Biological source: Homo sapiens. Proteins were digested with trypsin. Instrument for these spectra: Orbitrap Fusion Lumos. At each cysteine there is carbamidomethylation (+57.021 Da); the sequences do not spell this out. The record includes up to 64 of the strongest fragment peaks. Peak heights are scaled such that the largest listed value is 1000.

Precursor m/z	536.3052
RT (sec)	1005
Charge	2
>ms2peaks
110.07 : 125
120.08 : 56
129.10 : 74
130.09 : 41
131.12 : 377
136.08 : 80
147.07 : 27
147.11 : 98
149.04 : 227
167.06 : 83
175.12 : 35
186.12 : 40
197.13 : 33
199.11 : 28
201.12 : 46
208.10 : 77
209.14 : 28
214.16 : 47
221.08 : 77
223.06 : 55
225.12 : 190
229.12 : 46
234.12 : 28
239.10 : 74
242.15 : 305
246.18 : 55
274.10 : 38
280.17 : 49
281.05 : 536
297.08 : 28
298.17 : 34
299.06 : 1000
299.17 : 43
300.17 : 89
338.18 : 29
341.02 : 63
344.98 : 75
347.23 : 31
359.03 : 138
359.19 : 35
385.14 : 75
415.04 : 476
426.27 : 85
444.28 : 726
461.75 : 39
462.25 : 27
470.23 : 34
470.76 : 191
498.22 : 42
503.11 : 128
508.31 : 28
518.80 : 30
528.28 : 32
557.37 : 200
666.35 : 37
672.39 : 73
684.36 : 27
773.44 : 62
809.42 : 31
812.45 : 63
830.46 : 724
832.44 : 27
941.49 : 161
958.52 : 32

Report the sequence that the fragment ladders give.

Since the precursor at m/z 536.3052 has charge 2+, its neutral mass is 1070.596 Da.

y series, read from the C-terminus, starting from water plus a proton (19.018):
y1 147.11: +128.09 = K
y2 246.18: +99.07 = V
y3 347.23: +101.05 = T
y4 444.28: +97.05 = P
y5 557.37: +113.09 = L/I
y6 672.39: +115.02 = D
y7 773.44: +101.05 = T
y8 830.46: +57.02 = G
y9 958.52: +128.06 = Q
From the final y ion to the full peptide (MH+): 113.08 = L/I

b series | from N-terminus | start H+ (1.007):
b2 242.15: +241.14 = a gap that could be L/I + Q
b3 299.17: +57.02 = G

The peptide in the match is LQGTDIPTVK, at 1070.597 Da by calculation. Caveat: nothing in these steps tells L from I.

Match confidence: almost certain
Fragment assignments: y1 +K at 147.11, y2 +V at 246.18, y3 +T at 347.23, y4 +P at 444.28, y5 +I at 557.37, y6 +D at 672.39, y7 +T at 773.44, y8 +G at 830.46, y9 +Q at 958.52, b2 +LQ at 242.15, b3 +G at 299.17, y1-H2O at 129.10, y1-NH3 at 130.09, y4-H2O at 426.27, y8-H2O at 812.45, y9-NH3 at 941.49, y9-H2O²⁺ at 470.76, b2-NH3 at 225.12, b5-NH3 at 498.22, a2 at 214.16, int PT at 199.11, int TV at 201.12, int DI at 229.12, int GTD at 274.10, int PTV-H2O at 280.17, int PTV at 298.17